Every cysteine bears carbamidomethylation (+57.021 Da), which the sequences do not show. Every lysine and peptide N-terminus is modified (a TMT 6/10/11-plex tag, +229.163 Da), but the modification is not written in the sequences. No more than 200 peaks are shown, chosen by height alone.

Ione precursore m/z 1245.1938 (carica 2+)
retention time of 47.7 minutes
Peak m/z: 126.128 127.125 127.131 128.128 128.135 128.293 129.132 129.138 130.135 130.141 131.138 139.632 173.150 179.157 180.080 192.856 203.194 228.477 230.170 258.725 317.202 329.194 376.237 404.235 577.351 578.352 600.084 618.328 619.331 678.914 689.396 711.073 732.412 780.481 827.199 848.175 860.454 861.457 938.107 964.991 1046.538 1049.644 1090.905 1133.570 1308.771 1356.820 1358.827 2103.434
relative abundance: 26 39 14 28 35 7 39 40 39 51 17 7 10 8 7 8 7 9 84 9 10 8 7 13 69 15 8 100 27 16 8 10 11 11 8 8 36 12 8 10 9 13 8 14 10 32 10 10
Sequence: SSVDLEWSPPLKDGGSK (99%)
Monoisotopic mass: 2488.3782 Da
Error: -2.1 ppm
Explained intensity: 81%
Bonds covered: 8 of 16
Species: Mus musculus
Peaks accounted for:
- b4, 618.33
- cleaved tag, 230.17
- y4, 577.35
- reporter, 130.14
- reporter, 129.14
- reporter, 129.13
- reporter, 127.13
- reporter, 130.14
- b6, 860.45
- reporter, 128.14
- y9, 1356.82
- reporter, 128.13
- b4+i, 619.33
- reporter, 126.13
- reporter, 131.14
- y9(2+), 678.91
- y4+i, 578.35
- reporter, 127.13
- b8, 1133.57
- b2, 404.24
- y6, 1049.64
- b6+i, 861.46
- internal PPLKD, 780.48
- b1, 317.20
- b7, 1046.54
- a2, 376.24

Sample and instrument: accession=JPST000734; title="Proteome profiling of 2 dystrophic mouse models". Taxon: Mus musculus. Sample conditions: strain: C57BL/6 background; material: tibialis anterior muscle; health: mixed: healthy and Duchenne muscular dystrophy models; multiplexed genotypes: wild type, mdx, mdx52 (3 mice each); fraction: IEF fraction 53. Digestion enzyme: trypsin. Which instrument and fragmentation? Q Exactive and HCD.